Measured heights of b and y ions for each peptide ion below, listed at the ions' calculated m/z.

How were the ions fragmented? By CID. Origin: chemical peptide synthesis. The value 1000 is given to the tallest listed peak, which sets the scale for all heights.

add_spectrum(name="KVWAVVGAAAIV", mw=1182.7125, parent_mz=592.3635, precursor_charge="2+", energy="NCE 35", mass_to_charge=np.array([228.17,231.17,302.21,370.73,373.24,414.25,441.76,477.28,485.29,501.30,533.82,584.36,600.37,683.42,699.44,740.45,770.48,811.48,882.52,953.56,956.56,1066.64]), int=np.array([20,60,10,30,20,20,40,460,80,80,1000,230,70,170,20,10,20,60,50,390,20,50]), ion=["b2","y2","y3","b7^2","y4","b3","b9^2","b10^2","b4","y6","b11^2","b5","y7","b6","y8","b7","y9","b8","b9","b10","y10","b11"])

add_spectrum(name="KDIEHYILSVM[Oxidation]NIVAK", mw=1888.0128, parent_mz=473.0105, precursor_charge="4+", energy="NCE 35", mass_to_charge=np.array([147.11,215.65,218.15,243.63,244.13,272.68,300.49,312.16,317.22,338.19,346.19,357.21,367.20,393.69,395.73,400.22,430.30,439.24,449.23,450.23,486.26,487.25,495.79,506.78,524.94,544.35,549.30,550.29,552.33,557.96,581.64,587.65,599.83,623.31,633.86,673.34,691.38,702.39,730.37,786.91,836.44]), int=np.array([51,20,61,31,10,41,20,20,1000,82,235,20,61,31,61,41,133,92,326,531,51,265,194,102,735,500,41,500,92,133,102,61,469,51,10,163,296,20,663,71,10]), ion=["y1","y4^2","y2","b4^2","b2","y5^2","b7^3","b5^2","y3","b8^3","y6^2","b3","b9^3","b6^2","y7^2","b10^3","y4","y8^2","b11^3","b7^2","b4","b12^3","y9^2","b8^2","b13^3","y5","y14^3","b9^2","y10^2","b14^3","b15^3","y15^3","b10^2","b5","y11^2","b11^2","y6","y12^2","b12^2","b13^2","b14^2"])

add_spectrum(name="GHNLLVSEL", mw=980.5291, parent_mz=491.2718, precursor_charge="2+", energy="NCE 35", mass_to_charge=np.array([261.14,348.18,361.20,422.21,425.72,447.24,462.76,535.30,560.33,634.37,721.40,850.44]), int=np.array([70,570,20,50,410,300,320,240,40,1000,200,280]), ion=["y2","y3","b7^2","b4","b8^2","y4","y8^2","b5","y5","b6","b7","b8"])

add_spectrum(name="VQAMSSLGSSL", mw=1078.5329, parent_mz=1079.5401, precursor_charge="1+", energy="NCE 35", mass_to_charge=np.array([476.27,517.24,563.30,604.28,650.34,717.36,774.38,781.38,852.41,861.41,948.45,980.47]), int=np.array([58,87,174,130,261,493,319,333,203,609,1000,14]), ion=["y5","b5","y6","b6","y7","b7","b8","y8","y9","b9","b10","y10"])

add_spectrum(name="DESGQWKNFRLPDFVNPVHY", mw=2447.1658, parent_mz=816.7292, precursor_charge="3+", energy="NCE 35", mass_to_charge=np.array([319.14,332.11,515.26,517.19,624.79,629.30,678.86,681.33,703.27,728.37,729.86,752.39,787.37,809.41,831.36,860.91,873.46,875.44,910.44,945.41,966.50,967.46,990.47,1015.99,1030.53,1059.04,1065.52,1087.52,1092.47,1102.56,1134.05,1200.60,1361.66]), int=np.array([190,10,50,20,40,30,20,70,50,40,50,50,280,20,10,80,60,120,130,30,40,540,30,80,30,40,1000,60,10,50,60,20,10]), ion=["y2","b3","y4","b5","b10^2","y5","y11^2","b11^2","b6","y6","b12^2","y12^2","b13^2","y13^2","b7","b14^2","y14^2","y7","b15^2","b8","y15^2","b16^2","y8","b17^2","y16^2","y17^2","b18^2","y9","b9","y18^2","b19^2","y10","b11"])

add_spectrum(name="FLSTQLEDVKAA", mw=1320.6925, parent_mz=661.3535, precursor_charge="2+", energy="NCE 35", mass_to_charge=np.array([261.16,289.19,316.67,348.19,388.26,449.24,487.76,503.28,531.28,577.30,581.31,587.82,616.83,632.33,690.38,745.41,819.42,873.47,934.45,974.52,1033.52,1061.55,1161.61,1174.63]), int=np.array([210,460,20,70,180,20,30,210,120,140,120,50,1000,350,160,360,170,130,250,210,850,830,250,20]), ion=["b2","y3","y6^2","b3","y4","b4","y9^2","y5","y10^2","b5","b10^2","y11^2","b11^2","y6","b6","y7","b7","y8","b8","y9","b9","y10","b10","y11"])